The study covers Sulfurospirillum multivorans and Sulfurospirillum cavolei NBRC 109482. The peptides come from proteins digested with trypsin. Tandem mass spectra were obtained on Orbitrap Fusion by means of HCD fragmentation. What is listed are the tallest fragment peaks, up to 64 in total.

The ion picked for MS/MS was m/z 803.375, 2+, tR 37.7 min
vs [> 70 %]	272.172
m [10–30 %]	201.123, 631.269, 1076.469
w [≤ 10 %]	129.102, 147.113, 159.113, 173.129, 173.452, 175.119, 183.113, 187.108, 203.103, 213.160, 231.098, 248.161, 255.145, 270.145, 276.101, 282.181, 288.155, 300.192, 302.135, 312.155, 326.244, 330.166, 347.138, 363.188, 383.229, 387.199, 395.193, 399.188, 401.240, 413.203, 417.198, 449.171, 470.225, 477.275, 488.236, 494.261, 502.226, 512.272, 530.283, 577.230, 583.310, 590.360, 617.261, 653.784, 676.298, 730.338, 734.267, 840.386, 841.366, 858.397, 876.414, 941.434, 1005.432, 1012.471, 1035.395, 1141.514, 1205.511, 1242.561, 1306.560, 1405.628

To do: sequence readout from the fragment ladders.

The precursor's neutral mass is 1604.735 Da, given m/z 803.375 and charge 2+.

y series, C-terminal end first, starting from the mass of water plus a proton (19.018):
y1 175.119: +156.101 = R
y2 272.172: +97.053 = P
y3 387.199: +115.027 = D
y4 502.226: +115.027 = D
y5 631.269: +129.043 = E
y6 730.338: +99.069 = V
y7 858.397: +128.059 = Q
y8 1005.432: +147.035 = M(+15.99)
y9 1076.469: +71.037 = A
y10 1205.511: +129.042 = E
y11 1306.560: +101.049 = T
y12 1405.628: +99.068 = V
Going from the last y ion to the whole peptide (MH+): 200.11 = a gap consistent with L/I + S, or T + V

Reading from the N-terminal end, the b series starts at a proton (1.007):
b2 201.123: +200.116 = a gap consistent with L/I + S, or T + V
b3 300.192: +99.069 = V
b4 401.240: +101.048 = T
b5 530.283: +129.043 = E
b? 876.414: +346.131 = a gap of unknown composition

From these steps alone: [200.116 Da]VTEAM(ox)QVEDDPR.

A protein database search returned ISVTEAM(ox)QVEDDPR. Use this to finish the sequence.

200.116 Da is IS, whose residues add up to 200.116.
The whole peptide comes to 1604.735 Da, against 1604.735 measured.

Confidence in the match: 99%
Labelled peaks:
272.172  y2
1076.469  y9
631.269  y5
201.123  b2
858.397  y7
1005.432  y8
1306.560  y11
730.338  y6
282.181  b3-H2O
1205.511  y10
1012.471  y9-CH4SO
941.434  y8-CH4SO
1242.561  y11-CH4SO
173.129  a2
1141.514  y10-CH4SO
175.119  y1
183.113  b2-H2O
502.226  y4
302.135  int(TEA)
383.229  b4-H2O
231.098  int(TE)
401.240  b4
387.199  y3
270.145  int(SVT-H2O)
288.155  int(SVT)
512.272  b5-H2O
653.784  y11++
417.198  int(SVTE)
255.145  y2-NH3
449.171  int(TEAM(ox))
312.155  int(VTE-H2O)
583.310  b6-H2O
347.138  int(AM(ox)Q)
187.108  int(SV)
876.414  b8
276.101  int(M(ox)Q)
841.366  y7-NH3
300.192  b3
840.386  y7-H2O
1405.628  y12
159.113  int(SV-CO)
330.166  int(VTE)
530.283  b5
203.103  int(TE-CO)